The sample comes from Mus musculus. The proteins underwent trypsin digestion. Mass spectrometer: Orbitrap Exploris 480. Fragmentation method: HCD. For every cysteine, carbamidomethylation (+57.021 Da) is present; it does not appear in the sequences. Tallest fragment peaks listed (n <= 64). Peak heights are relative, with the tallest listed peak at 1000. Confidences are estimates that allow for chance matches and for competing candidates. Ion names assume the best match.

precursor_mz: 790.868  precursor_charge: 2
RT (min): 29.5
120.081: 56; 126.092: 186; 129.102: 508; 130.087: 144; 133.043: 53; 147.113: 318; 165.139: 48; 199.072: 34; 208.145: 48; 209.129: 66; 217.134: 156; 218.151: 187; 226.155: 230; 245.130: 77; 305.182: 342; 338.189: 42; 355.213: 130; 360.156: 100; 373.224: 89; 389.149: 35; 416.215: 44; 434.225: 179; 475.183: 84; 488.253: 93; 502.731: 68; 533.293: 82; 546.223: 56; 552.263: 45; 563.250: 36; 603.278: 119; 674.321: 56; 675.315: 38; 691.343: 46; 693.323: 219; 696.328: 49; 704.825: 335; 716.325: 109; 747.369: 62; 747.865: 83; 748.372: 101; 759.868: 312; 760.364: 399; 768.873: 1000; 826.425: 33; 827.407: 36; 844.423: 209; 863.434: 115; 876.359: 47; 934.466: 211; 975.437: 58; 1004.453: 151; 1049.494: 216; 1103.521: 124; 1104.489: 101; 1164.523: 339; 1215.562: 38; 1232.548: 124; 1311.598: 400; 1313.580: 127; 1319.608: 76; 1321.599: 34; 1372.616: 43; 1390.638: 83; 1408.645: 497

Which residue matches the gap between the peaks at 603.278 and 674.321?
The residue mass of alanine (A) is 71.037, which matches the gap of 71.043.

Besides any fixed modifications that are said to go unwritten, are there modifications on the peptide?
Yes, namely malonylation on K7.

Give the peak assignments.
120.081 (imm(F)); 129.102 (y1-H2O); 130.087 (y1-NH3); 133.043 (imm(C(cam))); 147.113 (y1); 208.145 (b2-H2O); 209.129 (b2-NH3); 218.151 (y2); 226.155 (b2); 305.182 (y3); 355.213 (b3-H2O); 360.156 (internal PFD); 373.224 (b3); 389.149 (internal CVE); 416.215 (y4-H2O); 434.225 (y4); 475.183 (internal PFDD); 488.253 (b4); 533.293 (y5); 546.223 (internal PFDDA); 603.278 (b5); 674.321 (b6); 675.315 (y6-H2O); 693.323 (y6)

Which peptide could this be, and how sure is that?
KPFDDAK[Malonyl]CVESAK, 99%

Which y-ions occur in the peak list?
y1, y2, y3, y4, y5 and y6.